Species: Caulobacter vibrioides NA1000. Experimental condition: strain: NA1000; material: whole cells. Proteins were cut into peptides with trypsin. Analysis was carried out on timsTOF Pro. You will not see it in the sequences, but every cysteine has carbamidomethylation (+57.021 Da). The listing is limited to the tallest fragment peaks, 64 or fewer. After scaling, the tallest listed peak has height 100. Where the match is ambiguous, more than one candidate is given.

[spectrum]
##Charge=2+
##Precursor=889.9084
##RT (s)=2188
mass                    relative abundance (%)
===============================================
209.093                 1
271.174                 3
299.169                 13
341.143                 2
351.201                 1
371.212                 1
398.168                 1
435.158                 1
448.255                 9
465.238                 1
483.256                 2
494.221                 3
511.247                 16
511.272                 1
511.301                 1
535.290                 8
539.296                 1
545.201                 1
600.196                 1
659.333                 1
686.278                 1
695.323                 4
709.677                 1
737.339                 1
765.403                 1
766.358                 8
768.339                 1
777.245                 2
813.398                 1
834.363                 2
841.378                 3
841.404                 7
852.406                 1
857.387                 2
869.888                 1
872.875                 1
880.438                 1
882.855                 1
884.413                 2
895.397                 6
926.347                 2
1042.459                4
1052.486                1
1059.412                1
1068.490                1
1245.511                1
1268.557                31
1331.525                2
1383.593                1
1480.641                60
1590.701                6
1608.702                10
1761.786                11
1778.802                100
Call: LGQPDPEFEACSPFGK
ID confidence: 99%
Also possible: none found
Modifications: only the fixed ones
Explained intensity: 83%
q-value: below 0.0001
From protein: Glutathione S-transferase (CCNA_02167, A0A0H3C9Q2)
Protein positions: 33-48
Residues the ladder does not order: L1-G2, P6-E7, F14-K16
Ion assignments: 351.201 y(3), 448.255 y(4), 535.290 y(5), 695.323 y(6), 766.358 y(7), 895.397 y(8), 1042.459 y(9), 1268.557 y(11), 1383.593 y(12), 1480.641 y(13), 1608.702 y(14), 299.169 b(3), 511.247 b(5), 737.339 b(7), 884.413 b(8), 1590.701 y(14)-H2O, 494.221 b(5)-NH3, 271.174 a(3), 483.256 a(5), 1778.802 prec, 341.143 internal QPD, 398.168 internal GQPD